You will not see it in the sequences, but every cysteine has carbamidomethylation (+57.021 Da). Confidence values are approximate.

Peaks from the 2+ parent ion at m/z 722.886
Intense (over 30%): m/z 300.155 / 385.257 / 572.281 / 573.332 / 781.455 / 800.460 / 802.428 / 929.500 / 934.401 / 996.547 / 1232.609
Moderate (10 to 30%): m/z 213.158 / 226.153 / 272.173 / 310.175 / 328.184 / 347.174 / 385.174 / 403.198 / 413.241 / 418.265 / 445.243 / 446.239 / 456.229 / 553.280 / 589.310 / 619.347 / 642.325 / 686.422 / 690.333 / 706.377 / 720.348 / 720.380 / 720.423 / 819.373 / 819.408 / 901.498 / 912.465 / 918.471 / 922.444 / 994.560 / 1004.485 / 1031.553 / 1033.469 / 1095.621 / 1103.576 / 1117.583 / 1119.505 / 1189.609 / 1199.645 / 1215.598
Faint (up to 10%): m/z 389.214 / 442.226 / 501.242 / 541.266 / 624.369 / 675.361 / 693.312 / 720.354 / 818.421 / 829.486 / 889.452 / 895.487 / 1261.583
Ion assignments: 573.332 y5, 686.422 y6, 800.460 y7, 929.500 y8, 1117.583 y10, 1232.609 y11, 213.158 b2, 328.184 b3, 912.465 y8-17, 1215.598 y11-17, 310.175 b3-18, 300.155 internal LGE
Plausible peptides:
* IVDSTENLGEVLR [very high]
Mods: none; Chemical formula: C61H105N17O23; Intensity explained: 28%; Stretches of unproven order: I1-V2, S4-T5, G9-R13

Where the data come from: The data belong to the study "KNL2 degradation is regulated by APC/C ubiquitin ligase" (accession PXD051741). Origin (species): Arabidopsis thaliana. Experimental condition: extract: IgG bead affinity purification, in-gel tryptic digest. Proteins were digested with trypsin. Instrument = maXis.